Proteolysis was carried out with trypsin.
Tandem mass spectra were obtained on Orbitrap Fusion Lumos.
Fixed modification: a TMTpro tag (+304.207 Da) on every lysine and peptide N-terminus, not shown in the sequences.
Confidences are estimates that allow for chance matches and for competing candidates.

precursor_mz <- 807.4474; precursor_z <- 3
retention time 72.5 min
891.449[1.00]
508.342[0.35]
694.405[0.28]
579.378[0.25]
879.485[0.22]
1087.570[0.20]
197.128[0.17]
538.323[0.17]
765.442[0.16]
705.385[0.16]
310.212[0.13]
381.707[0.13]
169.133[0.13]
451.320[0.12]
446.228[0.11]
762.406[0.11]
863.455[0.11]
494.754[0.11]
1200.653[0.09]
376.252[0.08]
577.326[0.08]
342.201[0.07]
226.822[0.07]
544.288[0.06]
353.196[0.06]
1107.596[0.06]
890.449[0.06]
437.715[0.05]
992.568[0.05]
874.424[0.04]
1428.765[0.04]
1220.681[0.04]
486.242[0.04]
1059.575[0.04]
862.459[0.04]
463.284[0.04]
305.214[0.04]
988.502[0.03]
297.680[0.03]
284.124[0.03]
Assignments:
  451.320 y1 +K
  508.342 y2 +G
  579.378 y3 +A
  694.405 y4 +D
  765.442 y5 +A
  879.485 y6 +N
  992.568 y7 +I
  1107.596 y8 +D
  1220.681 y9 +L
  376.252 b1 +A
  463.284 b2 +S
  577.326 b3 +N
  705.385 b4 +Q
  762.406 b5 +G
  891.449 b6 +E
  988.502 b7 +P
  1087.570 b8 +V
  1200.653 b9 +I
  1428.765 b11 +LD
  862.459 y6-NH3
  874.424 b6-NH3
  863.455 a6
  1059.575 a8
  169.133 internal-PV-CO
  197.128 internal-PV
  284.124 internal-GEP
  310.212 internal-PVI
  342.201 internal-ILD
  538.323 internal-PVILD
  305.214 tag ion
Assignment: ASNQGEPVILDINADAGK, 99%
Molecular formula: C92[13C]14H176N24[15N]4O35
Monoisotopic mass: 2419.3204 Da
Precursor error: -0.0 ppm
Intensity explained: 86%
Cleavages seen: 17 of 17
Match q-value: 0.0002
Order not shown by the fragments: none